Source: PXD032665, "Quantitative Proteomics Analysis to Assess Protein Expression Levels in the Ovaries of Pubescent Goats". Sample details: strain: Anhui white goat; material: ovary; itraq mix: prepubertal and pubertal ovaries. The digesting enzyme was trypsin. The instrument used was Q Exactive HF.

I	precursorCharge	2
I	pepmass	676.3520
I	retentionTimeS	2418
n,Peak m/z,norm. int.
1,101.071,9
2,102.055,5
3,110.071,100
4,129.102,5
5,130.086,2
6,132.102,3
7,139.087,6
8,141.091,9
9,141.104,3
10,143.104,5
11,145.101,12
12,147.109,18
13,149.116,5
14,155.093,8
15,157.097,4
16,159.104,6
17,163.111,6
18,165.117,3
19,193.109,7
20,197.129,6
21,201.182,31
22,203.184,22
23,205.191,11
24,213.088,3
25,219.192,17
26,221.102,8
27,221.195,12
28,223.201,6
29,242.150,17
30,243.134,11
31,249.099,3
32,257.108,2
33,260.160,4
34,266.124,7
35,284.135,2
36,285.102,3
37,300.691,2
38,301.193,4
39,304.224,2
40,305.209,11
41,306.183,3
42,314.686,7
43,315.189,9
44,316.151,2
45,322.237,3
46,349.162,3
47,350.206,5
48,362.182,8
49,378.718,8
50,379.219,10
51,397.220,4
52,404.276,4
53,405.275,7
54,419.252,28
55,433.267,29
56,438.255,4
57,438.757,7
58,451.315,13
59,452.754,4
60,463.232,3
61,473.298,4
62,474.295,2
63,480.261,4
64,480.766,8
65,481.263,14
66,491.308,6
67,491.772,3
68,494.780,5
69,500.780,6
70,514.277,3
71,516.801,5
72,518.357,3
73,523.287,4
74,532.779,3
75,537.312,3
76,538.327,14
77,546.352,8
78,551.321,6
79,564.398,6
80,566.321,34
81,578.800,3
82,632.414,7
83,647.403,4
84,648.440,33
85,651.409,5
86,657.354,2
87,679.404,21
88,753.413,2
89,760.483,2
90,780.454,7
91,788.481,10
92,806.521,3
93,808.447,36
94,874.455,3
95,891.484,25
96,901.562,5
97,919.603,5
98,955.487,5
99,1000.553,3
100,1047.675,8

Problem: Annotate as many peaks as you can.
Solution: 110.071 imm H | 808.447 b4 | 566.321 b2 | 419.252 b1 | 891.484 b5-CH4SO | 679.404 b3 | 242.150 y2-H2O | 538.327 a2 | 243.134 y2-NH3 | 101.071 imm Q | 780.454 a4 | 955.487 b5 | 651.409 a3 | 102.055 imm E | 260.160 y2 | 397.220 y3 | 132.102 y1

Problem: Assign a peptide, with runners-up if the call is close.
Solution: (itraq8)-NFLEM(ox)HQL
Confidence in the match: near certain
Runners-up: none

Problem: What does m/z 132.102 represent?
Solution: m/z 132.102 corresponds to y1, i.e. the last residue (L), charge 1+.